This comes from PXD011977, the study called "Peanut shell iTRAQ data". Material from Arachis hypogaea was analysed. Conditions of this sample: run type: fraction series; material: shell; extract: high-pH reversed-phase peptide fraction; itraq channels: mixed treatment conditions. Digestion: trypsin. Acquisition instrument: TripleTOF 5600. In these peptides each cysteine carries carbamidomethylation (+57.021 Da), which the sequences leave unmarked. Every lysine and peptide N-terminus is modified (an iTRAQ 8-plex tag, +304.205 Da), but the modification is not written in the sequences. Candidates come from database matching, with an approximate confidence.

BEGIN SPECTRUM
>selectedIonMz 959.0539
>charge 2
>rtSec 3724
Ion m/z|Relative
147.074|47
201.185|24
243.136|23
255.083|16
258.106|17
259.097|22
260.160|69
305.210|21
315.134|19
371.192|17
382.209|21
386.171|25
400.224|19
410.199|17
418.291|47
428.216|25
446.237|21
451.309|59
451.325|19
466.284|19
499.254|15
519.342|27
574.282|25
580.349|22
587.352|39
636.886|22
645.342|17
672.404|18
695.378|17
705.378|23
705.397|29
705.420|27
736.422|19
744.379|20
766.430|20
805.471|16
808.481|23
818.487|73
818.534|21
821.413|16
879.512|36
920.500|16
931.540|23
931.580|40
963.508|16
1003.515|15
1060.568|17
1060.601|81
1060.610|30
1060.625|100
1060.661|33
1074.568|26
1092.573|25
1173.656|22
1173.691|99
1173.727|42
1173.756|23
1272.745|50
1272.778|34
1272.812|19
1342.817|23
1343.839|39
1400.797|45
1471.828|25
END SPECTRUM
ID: ITGEILEIVAGANALQ with an M+1 precursor (55%); ITGEILEIVAGAN[Deamidated]ALQ (30%)
Peak assignments (first sequence): {"147.074": "y1", "243.136": "y2-NH3", "260.160": "y2", "305.210": "tag ion", "418.291": "b1", "428.216": "y4-NH3", "499.254": "y5-NH3", "519.342": "b2", "705.397": "b4", "818.487": "b5", "931.580": "b6", "1060.625": "b7", "1173.691": "b8", "1272.778": "b9", "1400.797": "b11"}